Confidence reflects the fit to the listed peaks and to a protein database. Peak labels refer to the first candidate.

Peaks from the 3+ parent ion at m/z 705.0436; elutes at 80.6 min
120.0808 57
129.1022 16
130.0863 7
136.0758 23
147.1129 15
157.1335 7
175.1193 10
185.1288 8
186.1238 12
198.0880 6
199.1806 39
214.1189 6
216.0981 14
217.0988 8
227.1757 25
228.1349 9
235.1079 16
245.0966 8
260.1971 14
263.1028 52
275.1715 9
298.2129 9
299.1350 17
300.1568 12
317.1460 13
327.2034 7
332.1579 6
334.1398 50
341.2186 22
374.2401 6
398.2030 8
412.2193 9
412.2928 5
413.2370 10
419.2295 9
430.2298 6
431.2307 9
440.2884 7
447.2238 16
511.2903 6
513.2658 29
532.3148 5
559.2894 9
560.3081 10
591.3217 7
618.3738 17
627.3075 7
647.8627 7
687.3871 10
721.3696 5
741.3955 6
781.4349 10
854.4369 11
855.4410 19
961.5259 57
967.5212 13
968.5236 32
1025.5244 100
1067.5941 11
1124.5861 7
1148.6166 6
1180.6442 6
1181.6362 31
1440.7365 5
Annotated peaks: 1025.5244 = y8 | 120.0808 = immonium F | 961.5259 = y8-CH4SO | 263.1028 = b2 | 334.1398 = b3 | 199.1806 = internal LL-CO | 513.2658 = y8 2+ | 227.1757 = internal LL | 136.0758 = immonium Y | 618.3738 = y5 | 299.1350 = internal TNT-H2O | 235.1079 = a2 | 447.2238 = b4 | 216.0981 = internal TN | 317.1460 = internal TNT | 300.1568 = internal DAL | 560.3081 = b5 | 175.1193 = y1 | 413.2370 = internal DALL | 781.4349 = y6 | 419.2295 = a4 | 412.2193 = internal NTVP | 298.2129 = internal ALL | 185.1288 = internal AL | 217.0988 = internal PM[Oxidation]-CO | 245.0966 = internal PM[Oxidation] | 157.1335 = internal AL-CO | 1124.5861 = y9 | 430.2298 = internal ITNT | 332.1579 = internal YPA | 198.0880 = internal TN-H2O | 1440.7365 = y12 | 532.3148 = a5
Shortlist:
  FDALLITNTVPM[Oxidation]YPAFKR, probability 99%
Modifications: oxidation on M12
Theoretical neutral mass: 2112.1078 Da
Explained intensity: 66%
Backbone bonds with an ion: 10 of 17
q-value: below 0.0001
Precursor neutral mass: 2112.109 Da
Order taken from the database: F1-D2, T7-T9, P11-M12, P14-K17

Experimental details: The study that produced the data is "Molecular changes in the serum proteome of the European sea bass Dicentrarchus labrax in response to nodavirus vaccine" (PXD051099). Sample: Dicentrarchus labrax. Enzymatic digestion was performed using trypsin. The mass spectrometer used for acquisition was Orbitrap Exploris 480.